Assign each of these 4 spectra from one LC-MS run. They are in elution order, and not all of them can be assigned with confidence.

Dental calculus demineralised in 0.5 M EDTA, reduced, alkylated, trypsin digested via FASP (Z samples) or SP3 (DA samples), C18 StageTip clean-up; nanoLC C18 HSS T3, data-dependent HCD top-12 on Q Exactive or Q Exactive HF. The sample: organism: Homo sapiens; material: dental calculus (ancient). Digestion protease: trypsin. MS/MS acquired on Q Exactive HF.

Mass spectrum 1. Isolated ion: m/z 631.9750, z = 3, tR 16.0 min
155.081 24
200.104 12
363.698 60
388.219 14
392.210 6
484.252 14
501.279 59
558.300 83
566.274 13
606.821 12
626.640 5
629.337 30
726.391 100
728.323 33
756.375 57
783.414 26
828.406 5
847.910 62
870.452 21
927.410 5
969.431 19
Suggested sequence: AGAPGDKGESGPSGPAGPTGAR - fairly confident, 90%
Mods: none
Peptide ends: one end was not made by the enzyme
Annotated peaks:
501.28 y5
558.30 y6
629.34 y7
726.39 y8
363.70 y8²⁺
783.41 y9
392.21 y9²⁺
870.45 y10
484.25 y11²⁺
847.91 y19²⁺
200.10 b3
927.41 b11
155.08 internal-PG

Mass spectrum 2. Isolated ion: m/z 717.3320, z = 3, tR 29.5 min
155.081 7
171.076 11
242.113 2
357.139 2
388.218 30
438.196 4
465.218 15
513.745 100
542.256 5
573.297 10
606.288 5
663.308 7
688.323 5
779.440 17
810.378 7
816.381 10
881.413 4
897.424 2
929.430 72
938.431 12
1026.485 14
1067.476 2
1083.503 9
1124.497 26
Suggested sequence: GEP[Oxidation]GPP[Oxidation]GPAGFAGPP[Oxidation]GADGQP[Oxidation]GAK - doubtful, 35%
Annotated peaks:
388.22 y4
573.30 y6
688.32 y7
816.38 y9
929.43 y10
465.22 y10²⁺
1026.49 y11
513.75 y11²⁺
1083.50 y12
542.26 y12²⁺
897.42 y20²⁺
357.14 b4
1067.48 b12
1124.50 b13
155.08 internal-GP
171.08 internal-P[Oxidation]G
242.11 internal-QP[Oxidation]
438.20 internal-P[Oxidation]GPP[Oxidation]G

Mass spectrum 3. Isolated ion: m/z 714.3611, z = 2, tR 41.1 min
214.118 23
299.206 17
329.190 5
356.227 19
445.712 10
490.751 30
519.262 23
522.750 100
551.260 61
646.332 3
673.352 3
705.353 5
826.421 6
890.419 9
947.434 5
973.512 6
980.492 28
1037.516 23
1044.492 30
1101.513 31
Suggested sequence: GVGLGPGPM[Oxidation]GLM[Oxidation]GPR - tentative, 45% / GVGLGPGP[Oxidation]MGLM[Oxidation]GPR - doubtful, 20%
Too few site-determining ions to place the modification firmly.
Annotated peaks (top candidate):
329.19 y3
646.33 y6
890.42 y8
445.71 y8²⁺
947.43 y9
1044.49 y10
522.75 y10²⁺
1101.51 y11
551.26 y11²⁺
214.12 b3
826.42 y8-CH4SO
980.49 y10-CH4SO
490.75 y10-CH4SO²⁺
1037.52 y11-CH4SO
519.26 y11-CH4SO²⁺
705.35 prec-H2O²⁺

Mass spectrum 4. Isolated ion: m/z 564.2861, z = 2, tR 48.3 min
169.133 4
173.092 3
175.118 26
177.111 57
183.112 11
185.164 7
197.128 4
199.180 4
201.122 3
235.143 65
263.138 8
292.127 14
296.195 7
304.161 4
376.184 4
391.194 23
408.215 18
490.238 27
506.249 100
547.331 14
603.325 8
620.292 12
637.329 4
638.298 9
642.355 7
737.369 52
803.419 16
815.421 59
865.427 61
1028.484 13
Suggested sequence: VYQVNW[Oxidation]FR - leaning, 70%
Annotated peaks:
175.12 y1
638.30 y4
737.37 y5
865.43 y6
1028.48 y7
263.14 b2
391.19 b3
506.25 y3-H2O
620.29 y4-H2O
235.14 a2
292.13 internal-YQ